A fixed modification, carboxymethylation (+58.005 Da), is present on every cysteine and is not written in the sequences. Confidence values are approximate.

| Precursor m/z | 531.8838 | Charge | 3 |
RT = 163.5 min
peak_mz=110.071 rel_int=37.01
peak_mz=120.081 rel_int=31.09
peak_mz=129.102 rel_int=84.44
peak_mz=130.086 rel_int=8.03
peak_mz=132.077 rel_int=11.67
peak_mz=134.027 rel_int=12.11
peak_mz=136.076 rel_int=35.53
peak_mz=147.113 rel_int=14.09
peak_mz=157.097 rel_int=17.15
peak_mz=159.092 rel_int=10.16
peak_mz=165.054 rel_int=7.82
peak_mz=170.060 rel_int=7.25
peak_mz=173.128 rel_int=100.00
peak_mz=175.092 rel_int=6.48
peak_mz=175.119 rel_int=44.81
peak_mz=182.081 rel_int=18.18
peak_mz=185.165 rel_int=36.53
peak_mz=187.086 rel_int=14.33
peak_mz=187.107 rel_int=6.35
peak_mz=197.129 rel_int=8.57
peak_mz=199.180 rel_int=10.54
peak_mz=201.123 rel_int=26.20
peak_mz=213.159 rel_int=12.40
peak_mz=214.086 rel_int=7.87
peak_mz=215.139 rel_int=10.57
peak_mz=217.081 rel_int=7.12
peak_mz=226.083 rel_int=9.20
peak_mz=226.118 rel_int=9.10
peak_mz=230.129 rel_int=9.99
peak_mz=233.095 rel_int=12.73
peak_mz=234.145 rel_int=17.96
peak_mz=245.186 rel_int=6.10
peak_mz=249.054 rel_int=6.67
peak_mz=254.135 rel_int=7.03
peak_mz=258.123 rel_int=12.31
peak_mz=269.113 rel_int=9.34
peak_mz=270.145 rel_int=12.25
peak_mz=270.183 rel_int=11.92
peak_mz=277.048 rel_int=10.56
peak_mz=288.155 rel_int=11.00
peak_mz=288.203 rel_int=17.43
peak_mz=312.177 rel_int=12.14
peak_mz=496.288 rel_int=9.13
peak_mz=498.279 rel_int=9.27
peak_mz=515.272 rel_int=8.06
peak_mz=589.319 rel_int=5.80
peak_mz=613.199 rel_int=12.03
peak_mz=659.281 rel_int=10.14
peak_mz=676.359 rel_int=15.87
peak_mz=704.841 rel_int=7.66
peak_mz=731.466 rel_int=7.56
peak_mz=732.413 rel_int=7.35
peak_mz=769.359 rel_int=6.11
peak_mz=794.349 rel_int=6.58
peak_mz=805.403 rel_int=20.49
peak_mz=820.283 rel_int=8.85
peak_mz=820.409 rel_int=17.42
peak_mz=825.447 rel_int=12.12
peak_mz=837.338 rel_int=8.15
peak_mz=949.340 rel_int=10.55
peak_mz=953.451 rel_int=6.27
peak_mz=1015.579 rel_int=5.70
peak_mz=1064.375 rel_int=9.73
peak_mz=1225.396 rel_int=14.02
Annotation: {"175.119": "y1 +R", "312.177": "y2 +H", "498.279": "y4 +SV", "949.340": "y7 +ECC", "1064.375": "y8 +D", "1225.396": "y9 +C", "613.199": "y9 2+", "157.097": "b2 +GV", "270.183": "b3 +L", "129.102": "a2", "110.071": "immonium H"}
Putative peptide: GVLVCDECCSVHR
Match probability: 99%
Runners-up: none in contention
Chemical formula: C62H100N18O25S3
Theoretical neutral mass: 1592.6269 Da
Mass error: +1.7 ppm
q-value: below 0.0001

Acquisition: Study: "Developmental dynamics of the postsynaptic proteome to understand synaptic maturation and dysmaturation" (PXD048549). Species listed for the study: Callithrix jacchus and Mus musculus. Sample details: health: normal; time: adult; extract: postsynaptic density fraction. Proteins were cut into peptides with trypsin. Instrument used: Q Exactive HF-X. Fragmentation used: HCD.